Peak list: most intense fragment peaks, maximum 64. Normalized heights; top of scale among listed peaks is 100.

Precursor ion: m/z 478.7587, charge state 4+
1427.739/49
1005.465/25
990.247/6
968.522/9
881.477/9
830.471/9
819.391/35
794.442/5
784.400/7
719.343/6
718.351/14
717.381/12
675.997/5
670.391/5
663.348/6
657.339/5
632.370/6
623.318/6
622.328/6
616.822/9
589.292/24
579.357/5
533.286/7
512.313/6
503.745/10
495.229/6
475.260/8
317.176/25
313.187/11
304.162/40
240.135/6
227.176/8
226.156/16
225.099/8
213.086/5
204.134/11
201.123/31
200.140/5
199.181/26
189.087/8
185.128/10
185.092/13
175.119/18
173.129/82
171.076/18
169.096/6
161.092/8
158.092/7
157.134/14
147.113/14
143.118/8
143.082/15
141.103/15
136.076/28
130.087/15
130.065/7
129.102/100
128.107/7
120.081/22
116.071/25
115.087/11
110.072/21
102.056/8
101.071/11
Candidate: STAPKPSLNDAIKGIDER (prob. 0.90)
Elemental formula: C81H138N24O29
Explained intensity: 23%
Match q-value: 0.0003
From protein: Cta1p (CTA1, Q5A4P1)
Protein positions: 9-26
Fragment assignments:
Imm-E 102.056
y1-NH3+ 158.092
a2+ 161.092
b2-H2O+ 171.076
y1+ 175.119
b2+ 189.087
y2+ 304.162
internal-KPS 313.187
y5+ 589.292
y11++ 622.328
y12-NH3++ 657.339
y6+ 717.381
y7+ 830.471
y13+ 1427.739

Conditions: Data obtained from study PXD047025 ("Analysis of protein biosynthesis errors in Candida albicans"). The material is from Candida albicans. Recorded for this sample: strain: T0; genotype: wild type; material: cells; medium: YPD; time: exponential phase (OD 1.0-1.5). The protease here was trypsin. Acquisition was done on Q Exactive.